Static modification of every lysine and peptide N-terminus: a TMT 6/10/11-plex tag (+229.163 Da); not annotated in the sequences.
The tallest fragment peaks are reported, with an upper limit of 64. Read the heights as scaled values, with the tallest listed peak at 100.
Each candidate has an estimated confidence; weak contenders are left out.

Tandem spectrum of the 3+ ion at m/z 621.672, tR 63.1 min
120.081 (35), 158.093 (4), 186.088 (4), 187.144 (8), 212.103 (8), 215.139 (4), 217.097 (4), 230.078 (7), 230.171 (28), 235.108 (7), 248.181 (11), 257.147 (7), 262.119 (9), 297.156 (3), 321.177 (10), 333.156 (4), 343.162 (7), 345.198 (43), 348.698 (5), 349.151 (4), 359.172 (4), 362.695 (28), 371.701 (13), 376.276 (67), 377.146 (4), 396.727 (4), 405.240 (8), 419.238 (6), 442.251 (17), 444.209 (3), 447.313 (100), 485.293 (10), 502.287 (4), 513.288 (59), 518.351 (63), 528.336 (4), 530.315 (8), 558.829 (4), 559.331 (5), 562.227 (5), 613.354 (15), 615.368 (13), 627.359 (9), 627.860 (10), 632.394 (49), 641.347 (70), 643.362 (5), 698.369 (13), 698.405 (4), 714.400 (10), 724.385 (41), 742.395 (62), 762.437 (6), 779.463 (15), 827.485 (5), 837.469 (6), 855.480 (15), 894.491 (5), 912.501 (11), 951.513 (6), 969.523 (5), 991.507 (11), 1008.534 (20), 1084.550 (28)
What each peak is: 376.276 is y1 +K; 447.313 is y2 +A; 518.351 is y3 +A; 632.394 is y4 +N; 779.463 is y5 +F; 894.491 is y6 +D; 951.513 is y7 +G; 1008.534 is y8 +G; 345.198 is b1 +D; 442.251 is b2 +P; 513.288 is b3 +A; 641.347 is b4 +Q; 742.395 is b5 +T; 855.480 is b6 +L; 912.501 is b7 +G; 969.523 is b8 +G; 1084.550 is b9 +D; 615.368 is y4-NH3; 762.437 is y5-NH3; 991.507 is y8-NH3; 724.385 is b5-H2O; 837.469 is b6-H2O; 485.293 is a3; 613.354 is a4; 714.400 is a5; 827.485 is a6; 158.093 is int(NA-CO); 186.088 is int(NA); 187.144 is int(TL-CO); 215.139 is int(TL); 230.078 is int(GGD); 262.119 is int(FN); 297.156 is int(PAQ); 333.156 is int(FNA); 343.162 is int(LGGD); 377.146 is int(DFN); 120.081 is imm. F; 230.171 is intact tag
Call: DPAQTLGGDFNAAK
Match probability: 99%
Calculated monoisotopic mass: 1861.9940 Da
Cleavages seen: 13 of 13
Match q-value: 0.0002
Order not fixed by the main ion series: none

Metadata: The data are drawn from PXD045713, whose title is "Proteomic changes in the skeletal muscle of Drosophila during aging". The sample is from Drosophila melanogaster. Sample conditions: run type: fraction series; strain: w1118; material: thorax (skeletal muscle), male; mixed conditions: age 1 week and 8 weeks; fraction: 14. enzyme=trypsin. Instrument: Orbitrap Fusion, HCD.